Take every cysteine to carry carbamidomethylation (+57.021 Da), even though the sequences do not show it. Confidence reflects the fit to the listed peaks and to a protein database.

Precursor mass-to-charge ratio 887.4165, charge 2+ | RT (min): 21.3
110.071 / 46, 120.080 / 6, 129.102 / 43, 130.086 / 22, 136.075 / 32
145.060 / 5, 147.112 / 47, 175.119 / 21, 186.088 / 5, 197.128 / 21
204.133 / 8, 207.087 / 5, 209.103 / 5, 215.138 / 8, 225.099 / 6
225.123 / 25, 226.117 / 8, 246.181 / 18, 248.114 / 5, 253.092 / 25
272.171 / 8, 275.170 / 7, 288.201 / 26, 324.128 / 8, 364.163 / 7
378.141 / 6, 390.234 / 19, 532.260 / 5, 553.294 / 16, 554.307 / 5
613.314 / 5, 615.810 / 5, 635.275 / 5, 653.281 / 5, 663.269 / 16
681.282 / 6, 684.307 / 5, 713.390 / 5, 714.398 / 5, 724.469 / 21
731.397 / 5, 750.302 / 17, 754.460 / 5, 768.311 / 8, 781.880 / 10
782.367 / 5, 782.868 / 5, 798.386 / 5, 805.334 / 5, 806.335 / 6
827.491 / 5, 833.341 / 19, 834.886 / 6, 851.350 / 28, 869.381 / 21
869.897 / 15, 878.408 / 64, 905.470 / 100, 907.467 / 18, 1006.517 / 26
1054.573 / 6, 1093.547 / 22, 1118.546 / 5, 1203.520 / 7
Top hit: [+42.0106]-SLEGDHSTPPSAYGSVK (0.99)
Error: -1.8 ppm
Explained intensity: 64%
Order not fixed by the main ion series: S1-D5, P9-A12, G14-S15
Matched peaks:
110.071 / 46 imm(H), 120.080 / 6 ?, 129.102 / 43 y1-H2O, 130.086 / 22 y1-NH3, 136.075 / 32 imm(Y)
145.060 / 5 int. GS, 147.112 / 47 y1, 175.119 / 21 ?, 186.088 / 5 ?, 197.128 / 21 ?
204.133 / 8 ?, 207.087 / 5 int. HS-H2O, 209.103 / 5 ?, 215.138 / 8 a2, 225.099 / 6 int. HS
225.123 / 25 b2-H2O, 226.117 / 8 ?, 246.181 / 18 y2, 248.114 / 5 ?, 253.092 / 25 int. DH
272.171 / 8 ?, 275.170 / 7 ?, 288.201 / 26 ?, 324.128 / 8 ?, 364.163 / 7 ?
378.141 / 6 ?, 390.234 / 19 y4, 532.260 / 5 ?, 553.294 / 16 y5, 554.307 / 5 ?
613.314 / 5 ?, 615.810 / 5 y12^2, 635.275 / 5 ?, 653.281 / 5 ?, 663.269 / 16 b6-H2O
681.282 / 6 b6, 684.307 / 5 ?, 713.390 / 5 ?, 714.398 / 5 ?, 724.469 / 21 ?
731.397 / 5 ?, 750.302 / 17 b7-H2O, 754.460 / 5 ?, 768.311 / 8 b7, 781.880 / 10 ?
782.367 / 5 ?, 782.868 / 5 ?, 798.386 / 5 ?, 805.334 / 5 ?, 806.335 / 6 ?
827.491 / 5 ?, 833.341 / 19 ?, 834.886 / 6 ?, 851.350 / 28 b8-H2O, 869.381 / 21 ?
869.897 / 15 ?, 878.408 / 64 precursor-H2O^2, 905.470 / 100 y9, 907.467 / 18 ?, 1006.517 / 26 y10
1054.573 / 6 ?, 1093.547 / 22 y11, 1118.546 / 5 ?, 1203.520 / 7 b12-H2O

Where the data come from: The sample was sourced from Homo sapiens. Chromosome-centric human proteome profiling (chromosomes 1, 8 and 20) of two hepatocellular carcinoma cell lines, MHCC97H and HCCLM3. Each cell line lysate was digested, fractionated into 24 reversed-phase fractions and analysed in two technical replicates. Experimental condition: run type: fraction series; strain: MHCC97H; material: cells; health: hepatocellular carcinoma; method: Q Exactive, data-dependent LC-MS/MS. The fragments were produced by HCD.